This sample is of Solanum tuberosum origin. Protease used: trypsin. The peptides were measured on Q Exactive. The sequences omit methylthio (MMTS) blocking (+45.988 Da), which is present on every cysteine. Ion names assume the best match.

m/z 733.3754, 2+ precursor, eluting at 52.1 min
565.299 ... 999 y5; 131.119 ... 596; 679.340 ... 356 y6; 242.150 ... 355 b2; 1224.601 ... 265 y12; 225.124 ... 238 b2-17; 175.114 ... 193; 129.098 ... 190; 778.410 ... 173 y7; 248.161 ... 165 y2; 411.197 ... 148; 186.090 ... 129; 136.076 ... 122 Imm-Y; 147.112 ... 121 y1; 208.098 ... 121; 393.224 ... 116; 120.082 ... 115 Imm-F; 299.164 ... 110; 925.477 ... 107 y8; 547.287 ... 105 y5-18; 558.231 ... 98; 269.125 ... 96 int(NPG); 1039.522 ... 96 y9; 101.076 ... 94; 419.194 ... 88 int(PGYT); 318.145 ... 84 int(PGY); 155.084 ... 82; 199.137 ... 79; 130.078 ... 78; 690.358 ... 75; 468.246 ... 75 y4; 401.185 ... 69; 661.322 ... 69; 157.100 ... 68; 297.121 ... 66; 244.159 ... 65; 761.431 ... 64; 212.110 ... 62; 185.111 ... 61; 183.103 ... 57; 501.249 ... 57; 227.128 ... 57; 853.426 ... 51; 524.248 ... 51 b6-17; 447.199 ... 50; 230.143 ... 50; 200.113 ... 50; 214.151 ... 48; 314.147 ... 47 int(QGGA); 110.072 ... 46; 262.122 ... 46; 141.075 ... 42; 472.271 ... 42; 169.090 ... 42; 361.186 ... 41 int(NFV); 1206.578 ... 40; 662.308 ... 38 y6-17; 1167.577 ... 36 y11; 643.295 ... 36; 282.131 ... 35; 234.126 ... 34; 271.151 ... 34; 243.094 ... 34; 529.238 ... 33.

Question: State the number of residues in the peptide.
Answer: Number of residues: 14.

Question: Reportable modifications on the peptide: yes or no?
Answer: No modifications to list.

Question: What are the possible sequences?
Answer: LQGGANFVNPGYTK 99%

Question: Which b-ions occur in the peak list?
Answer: b2.